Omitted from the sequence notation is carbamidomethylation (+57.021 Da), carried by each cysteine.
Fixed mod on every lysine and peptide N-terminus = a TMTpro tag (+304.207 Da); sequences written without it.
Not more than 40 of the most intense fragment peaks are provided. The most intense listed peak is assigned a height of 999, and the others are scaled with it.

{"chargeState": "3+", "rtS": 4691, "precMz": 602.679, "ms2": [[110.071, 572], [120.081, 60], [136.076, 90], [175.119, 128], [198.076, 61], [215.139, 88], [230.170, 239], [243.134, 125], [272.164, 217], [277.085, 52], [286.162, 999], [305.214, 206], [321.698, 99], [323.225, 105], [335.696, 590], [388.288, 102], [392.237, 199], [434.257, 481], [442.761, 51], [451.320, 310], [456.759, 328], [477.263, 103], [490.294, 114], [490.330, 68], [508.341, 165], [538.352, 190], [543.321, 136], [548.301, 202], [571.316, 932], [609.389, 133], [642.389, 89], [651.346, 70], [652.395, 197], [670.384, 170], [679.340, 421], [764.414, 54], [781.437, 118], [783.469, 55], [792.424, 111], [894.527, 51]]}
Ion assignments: y1 (451.320), y2 (538.352), y3 (652.395), y4 (781.437), y5 (894.527), b1 (434.257), b2 (571.316), b2 2+ (286.162), b3 (670.384), b3 2+ (335.696), b4 (783.469), b4 2+ (392.237), b5 2+ (456.759), y4-NH3 (764.414), a2 (543.321), a3 (642.389), int. LE-CO (215.139), int. LE (243.134), imm(H) (110.071), tag ion (305.214)
Interpretation: EHVLELENSK (0.99)
Theoretical neutral mass: 1805.0180 Da
Species: Homo sapiens
Observed mass: 1805.015 Da
Residues whose order the peaks leave open: none
Likely interfering peptide: GDAMIM[Oxidation]EETGK, 3+, precursor 602.65. Ions: b2 (477.263), y2 (508.341), b3 (548.301), y3 (609.389), b4 (679.340), b5 (792.424)

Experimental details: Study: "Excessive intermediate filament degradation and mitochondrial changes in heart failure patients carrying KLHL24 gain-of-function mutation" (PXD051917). The sample was obtained from Homo sapiens. Digestion protease: trypsin. Instrument = Orbitrap Exploris 480; fragmentation = HCD.